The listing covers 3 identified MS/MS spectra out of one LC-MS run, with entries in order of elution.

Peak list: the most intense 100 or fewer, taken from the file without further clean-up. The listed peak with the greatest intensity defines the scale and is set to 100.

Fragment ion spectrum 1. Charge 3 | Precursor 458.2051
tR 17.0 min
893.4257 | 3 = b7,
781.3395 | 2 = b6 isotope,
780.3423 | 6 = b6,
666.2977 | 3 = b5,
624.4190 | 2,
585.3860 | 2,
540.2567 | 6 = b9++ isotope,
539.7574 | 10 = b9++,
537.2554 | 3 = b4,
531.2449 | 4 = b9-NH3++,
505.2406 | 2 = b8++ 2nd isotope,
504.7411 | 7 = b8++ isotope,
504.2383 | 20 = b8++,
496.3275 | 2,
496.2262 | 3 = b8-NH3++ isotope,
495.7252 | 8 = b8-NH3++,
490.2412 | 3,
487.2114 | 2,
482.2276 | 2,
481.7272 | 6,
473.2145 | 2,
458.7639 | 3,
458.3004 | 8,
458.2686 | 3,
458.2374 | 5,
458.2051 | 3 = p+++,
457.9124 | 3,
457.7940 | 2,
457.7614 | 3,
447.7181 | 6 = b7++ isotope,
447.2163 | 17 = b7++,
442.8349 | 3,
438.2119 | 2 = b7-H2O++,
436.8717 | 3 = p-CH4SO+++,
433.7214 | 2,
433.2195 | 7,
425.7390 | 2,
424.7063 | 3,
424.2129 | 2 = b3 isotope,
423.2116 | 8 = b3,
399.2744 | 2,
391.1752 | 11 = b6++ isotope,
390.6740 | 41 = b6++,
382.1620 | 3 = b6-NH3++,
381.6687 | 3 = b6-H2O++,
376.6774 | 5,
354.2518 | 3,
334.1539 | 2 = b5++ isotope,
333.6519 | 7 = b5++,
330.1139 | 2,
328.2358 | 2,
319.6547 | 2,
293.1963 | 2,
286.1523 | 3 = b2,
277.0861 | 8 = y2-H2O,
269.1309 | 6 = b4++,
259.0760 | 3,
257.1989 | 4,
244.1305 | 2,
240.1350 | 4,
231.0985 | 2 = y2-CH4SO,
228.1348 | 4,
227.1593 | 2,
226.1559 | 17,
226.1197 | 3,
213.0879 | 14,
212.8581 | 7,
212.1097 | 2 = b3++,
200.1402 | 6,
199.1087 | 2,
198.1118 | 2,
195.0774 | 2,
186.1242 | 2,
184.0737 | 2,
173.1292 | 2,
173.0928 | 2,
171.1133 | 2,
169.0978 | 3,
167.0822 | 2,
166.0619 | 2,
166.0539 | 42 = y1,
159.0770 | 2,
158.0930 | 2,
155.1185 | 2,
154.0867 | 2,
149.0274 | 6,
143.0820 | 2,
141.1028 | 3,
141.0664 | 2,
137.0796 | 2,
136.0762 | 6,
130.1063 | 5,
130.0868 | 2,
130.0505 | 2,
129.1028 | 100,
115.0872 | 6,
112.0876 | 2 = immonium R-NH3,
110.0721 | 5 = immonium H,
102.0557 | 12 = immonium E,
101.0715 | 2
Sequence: REHNENLNAEM(+15.99), probability 0.99
Mods: oxidation on M11 | Cleavages seen: 9 of 10 | Residues whose order the peaks leave open: R1-E2

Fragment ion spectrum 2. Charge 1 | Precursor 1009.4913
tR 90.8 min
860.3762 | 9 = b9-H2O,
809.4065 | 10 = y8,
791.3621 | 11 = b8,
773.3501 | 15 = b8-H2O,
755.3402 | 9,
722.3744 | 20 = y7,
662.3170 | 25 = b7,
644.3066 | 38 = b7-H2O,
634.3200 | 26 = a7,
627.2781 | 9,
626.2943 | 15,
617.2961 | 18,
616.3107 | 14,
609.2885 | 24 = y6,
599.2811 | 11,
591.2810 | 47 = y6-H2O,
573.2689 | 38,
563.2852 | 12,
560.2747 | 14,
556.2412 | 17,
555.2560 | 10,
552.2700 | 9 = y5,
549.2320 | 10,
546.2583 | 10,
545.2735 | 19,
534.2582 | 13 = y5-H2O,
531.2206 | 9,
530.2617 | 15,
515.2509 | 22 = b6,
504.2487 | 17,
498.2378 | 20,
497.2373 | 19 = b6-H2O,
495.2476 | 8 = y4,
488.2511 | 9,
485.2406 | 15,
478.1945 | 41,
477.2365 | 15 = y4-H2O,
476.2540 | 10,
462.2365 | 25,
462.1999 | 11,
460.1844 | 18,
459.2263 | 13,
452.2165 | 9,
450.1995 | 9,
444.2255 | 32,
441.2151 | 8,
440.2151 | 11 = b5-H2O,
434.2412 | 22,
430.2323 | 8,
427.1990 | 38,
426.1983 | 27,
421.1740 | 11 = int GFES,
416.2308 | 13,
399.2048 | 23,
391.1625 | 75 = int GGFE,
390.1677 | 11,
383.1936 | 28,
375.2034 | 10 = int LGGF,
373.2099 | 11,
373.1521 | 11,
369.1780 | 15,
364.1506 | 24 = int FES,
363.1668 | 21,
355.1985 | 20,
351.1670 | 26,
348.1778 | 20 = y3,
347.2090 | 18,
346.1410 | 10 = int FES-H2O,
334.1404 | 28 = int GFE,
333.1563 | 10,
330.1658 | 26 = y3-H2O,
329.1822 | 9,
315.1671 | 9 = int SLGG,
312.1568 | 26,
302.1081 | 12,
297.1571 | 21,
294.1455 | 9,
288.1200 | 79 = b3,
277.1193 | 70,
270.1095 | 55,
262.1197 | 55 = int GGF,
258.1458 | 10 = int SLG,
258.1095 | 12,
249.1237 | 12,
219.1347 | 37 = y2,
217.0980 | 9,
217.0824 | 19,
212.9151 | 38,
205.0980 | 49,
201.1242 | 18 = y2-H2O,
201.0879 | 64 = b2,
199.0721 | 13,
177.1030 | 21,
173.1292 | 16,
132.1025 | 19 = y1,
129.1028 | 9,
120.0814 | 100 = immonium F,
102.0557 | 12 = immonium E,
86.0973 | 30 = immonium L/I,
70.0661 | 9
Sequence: AESLGGFESL, probability 0.99
Mods: none | Cleavages seen: 8 of 9 | Residues whose order the peaks leave open: A1-E2

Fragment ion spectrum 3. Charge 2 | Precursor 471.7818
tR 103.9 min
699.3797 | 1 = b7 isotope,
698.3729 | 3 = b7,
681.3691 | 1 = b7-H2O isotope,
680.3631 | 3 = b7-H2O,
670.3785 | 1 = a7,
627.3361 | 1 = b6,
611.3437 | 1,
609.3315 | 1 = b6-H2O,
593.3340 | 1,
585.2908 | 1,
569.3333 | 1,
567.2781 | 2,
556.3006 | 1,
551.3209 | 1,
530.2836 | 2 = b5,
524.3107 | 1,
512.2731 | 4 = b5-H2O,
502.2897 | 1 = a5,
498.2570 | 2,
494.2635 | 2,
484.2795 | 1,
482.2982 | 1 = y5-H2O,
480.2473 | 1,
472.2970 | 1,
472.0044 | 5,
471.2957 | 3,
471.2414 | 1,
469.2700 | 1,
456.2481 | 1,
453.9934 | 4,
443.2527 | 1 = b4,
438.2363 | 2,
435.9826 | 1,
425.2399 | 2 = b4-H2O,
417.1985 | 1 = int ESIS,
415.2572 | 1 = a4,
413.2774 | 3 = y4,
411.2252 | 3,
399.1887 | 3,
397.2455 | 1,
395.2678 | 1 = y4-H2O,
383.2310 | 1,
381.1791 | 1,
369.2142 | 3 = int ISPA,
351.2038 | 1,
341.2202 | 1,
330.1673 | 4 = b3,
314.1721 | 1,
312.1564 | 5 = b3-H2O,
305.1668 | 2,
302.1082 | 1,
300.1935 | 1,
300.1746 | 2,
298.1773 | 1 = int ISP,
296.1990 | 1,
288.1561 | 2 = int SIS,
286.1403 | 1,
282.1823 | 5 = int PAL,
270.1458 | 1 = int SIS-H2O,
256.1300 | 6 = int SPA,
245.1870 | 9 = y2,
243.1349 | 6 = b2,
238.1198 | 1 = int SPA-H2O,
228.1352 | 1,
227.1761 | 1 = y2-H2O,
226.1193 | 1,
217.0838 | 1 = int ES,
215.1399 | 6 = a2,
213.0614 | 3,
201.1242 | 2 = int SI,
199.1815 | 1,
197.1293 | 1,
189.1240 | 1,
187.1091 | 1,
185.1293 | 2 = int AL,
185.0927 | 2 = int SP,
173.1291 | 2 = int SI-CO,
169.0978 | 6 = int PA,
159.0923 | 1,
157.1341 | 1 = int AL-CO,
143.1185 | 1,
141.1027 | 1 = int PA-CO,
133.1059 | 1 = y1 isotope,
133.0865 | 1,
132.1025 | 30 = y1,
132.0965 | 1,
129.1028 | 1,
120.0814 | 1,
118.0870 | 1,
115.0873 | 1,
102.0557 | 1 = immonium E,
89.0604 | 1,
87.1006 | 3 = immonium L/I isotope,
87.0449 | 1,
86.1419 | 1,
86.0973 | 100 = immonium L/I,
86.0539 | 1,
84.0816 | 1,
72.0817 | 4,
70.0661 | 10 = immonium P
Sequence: LESISPALL, probability 0.99
Mods: none | Cleavages seen: 7 of 8 | Residues whose order the peaks leave open: L1-E2

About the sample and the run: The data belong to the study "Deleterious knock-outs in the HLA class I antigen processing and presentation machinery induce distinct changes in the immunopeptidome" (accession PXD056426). The specimen is from Homo sapiens. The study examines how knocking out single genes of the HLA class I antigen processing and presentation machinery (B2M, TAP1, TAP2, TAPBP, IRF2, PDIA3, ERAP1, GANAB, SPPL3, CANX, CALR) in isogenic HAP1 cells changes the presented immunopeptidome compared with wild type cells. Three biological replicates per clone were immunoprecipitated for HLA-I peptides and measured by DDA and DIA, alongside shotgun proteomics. HLA-I complexes immunoprecipitated with cross-linked W6/32 antibody from 10^8 cells, C18 desalting, iRT spike-in; Easy-nLC 1200 with 450 mm C18 column, 120 min gradient, Q Exactive HF-X, DDA Top20 and DIA. Experimental condition: strain: HAP1; material: cultured cells; extract: HLA class I immunopeptides (W6/32 immunoprecipitation). Digestion protocol: none (no protease). Frag. method: HCD.